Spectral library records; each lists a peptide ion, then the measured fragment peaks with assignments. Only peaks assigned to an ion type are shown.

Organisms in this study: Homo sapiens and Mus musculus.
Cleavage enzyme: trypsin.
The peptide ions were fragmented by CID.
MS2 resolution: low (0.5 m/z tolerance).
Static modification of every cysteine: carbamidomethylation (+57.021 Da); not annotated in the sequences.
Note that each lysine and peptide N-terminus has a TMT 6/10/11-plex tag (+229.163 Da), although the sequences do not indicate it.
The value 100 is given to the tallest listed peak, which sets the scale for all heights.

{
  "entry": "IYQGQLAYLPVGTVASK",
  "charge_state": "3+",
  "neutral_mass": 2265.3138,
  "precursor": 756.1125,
  "mz": [376.31, 377.36, 463.30, 464.20, 485.30, 494.40, 502.49, 534.33, 535.53, 583.92, 633.35, 640.42, 738.48, 791.43, 858.29, 866.90, 902.57, 946.32, 987.59, 988.57, 1003.50, 1004.45, 1166.52, 1167.65, 1279.83, 1280.82],
  "height": [14, 3, 17, 4, 4, 7, 9, 47, 5, 21, 4, 13, 4, 2, 100, 8, 21, 28, 8, 4, 5, 1, 6, 2, 12, 7],
  "label": ["y1", "y1 iso1", "y2", "y2 iso1", "y8-H2O++", "y8++", "b7++", "y3", "y3 iso1", "b8++", "y4", "b9++", "b11++", "y6", "b14-H2O++", "b14++", "b15++", "b16++", "y8", "y8 iso1", "b7", "b7 iso1", "b8", "b8 iso1", "b9", "b9 iso1"]
}
Probability: 99%

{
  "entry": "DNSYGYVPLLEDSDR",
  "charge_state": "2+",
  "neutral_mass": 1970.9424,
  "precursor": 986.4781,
  "mz": [360.13, 377.10, 459.10, 492.19, 901.48, 911.45, 929.45, 930.55, 944.47, 977.46, 1000.45, 1028.58, 1043.40, 1238.70, 1263.62, 1426.70, 1480.86, 1595.71, 1596.82, 1627.96, 1797.83],
  "height": [7, 24, 10, 6, 16, 8, 54, 15, 100, 12, 10, 75, 19, 7, 20, 8, 6, 17, 7, 31, 21],
  "label": ["y3-NH3", "y3", "b2", "y4", "a6", "b6-H2O", "b6", "b6 iso1", "y8", "precursor-H2O++", "a7", "b7", "y9", "b9", "y11", "y12", "b11", "b12", "b12 iso1", "y14", "b14"]
}
Probability: 99%

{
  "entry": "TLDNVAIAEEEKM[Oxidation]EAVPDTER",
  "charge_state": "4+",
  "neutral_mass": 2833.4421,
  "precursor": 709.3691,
  "mz": [386.90, 405.25, 422.32, 479.00, 514.43, 617.40, 618.29, 643.52, 673.45, 688.47, 716.28, 772.38, 787.41, 843.58, 844.42, 886.98, 904.50, 956.56, 957.70],
  "height": [13, 7, 17, 58, 33, 100, 45, 15, 10, 17, 12, 13, 17, 18, 13, 72, 23, 21, 15],
  "label": ["b5++", "y3", "b6++", "b7++", "b8++", "y5", "y5 iso1", "b10++", "b4", "y16+++", "y6", "b5", "y7", "b6", "b6 iso1", "b12++", "y13++", "b7", "b7 iso1"]
}
Probability: 99%

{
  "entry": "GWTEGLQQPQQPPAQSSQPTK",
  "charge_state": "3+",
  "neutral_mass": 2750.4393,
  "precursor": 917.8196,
  "mz": [445.29, 501.36, 574.16, 626.32, 635.44, 699.45, 702.25, 703.43, 741.62, 789.52, 812.12, 873.34, 876.29, 939.84, 1001.51, 1129.47, 1269.81, 1270.80, 1482.83],
  "height": [12, 12, 35, 7, 100, 11, 7, 31, 23, 5, 59, 15, 13, 7, 12, 44, 44, 13, 44],
  "label": ["a2", "b7++", "y3 or b3", "y10-H2O++", "y10++", "y11++", "y4", "b4", "b11++", "y5", "y13++", "b6", "y6", "y15++", "b7", "b8", "y10", "y10 iso1", "b11"]
}
Probability: 99%

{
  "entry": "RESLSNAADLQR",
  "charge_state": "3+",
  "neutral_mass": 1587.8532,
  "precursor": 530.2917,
  "mz": [175.08, 258.14, 416.32, 417.27, 458.85, 494.30, 524.47, 587.34, 602.30, 643.92, 673.28, 674.26, 698.40, 707.98, 787.34],
  "height": [4, 2, 45, 3, 13, 9, 16, 100, 11, 9, 5, 2, 4, 15, 3],
  "label": ["y1", "b2++", "y3", "y3 iso1", "b6++", "y9++ or b7++", "precursor-H2O+++", "b9++", "y5 or b3", "b10++", "y6", "y6 iso1", "b4-NH3", "b11++", "y7"]
}
Probability: 99%

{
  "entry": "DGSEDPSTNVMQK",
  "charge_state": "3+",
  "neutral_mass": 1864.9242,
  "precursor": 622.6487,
  "mz": [318.11, 376.34, 377.34, 459.15, 466.32, 487.27, 500.69, 504.33, 505.26, 557.66, 566.85, 600.22, 607.41, 616.27, 635.44, 636.39, 681.75, 733.24, 745.59, 848.31, 917.44, 1018.36, 1132.31, 1231.47, 1232.36],
  "height": [14, 48, 8, 8, 9, 11, 20, 73, 8, 47, 38, 8, 15, 38, 100, 13, 39, 65, 16, 5, 8, 6, 9, 15, 4],
  "label": ["y3++", "y1", "y1 iso1", "b7++", "y6-H2O++", "y2-NH3", "b8-H2O++", "y2", "y2 iso1", "b9-H2O++", "b9++", "b4-H2O", "b10-H2O++", "b10++", "y3", "y3 iso1", "b11++", "b5 or y11++", "b12++", "y5", "b7", "b8", "b9", "b10", "b10 iso1"]
}
Probability: 99%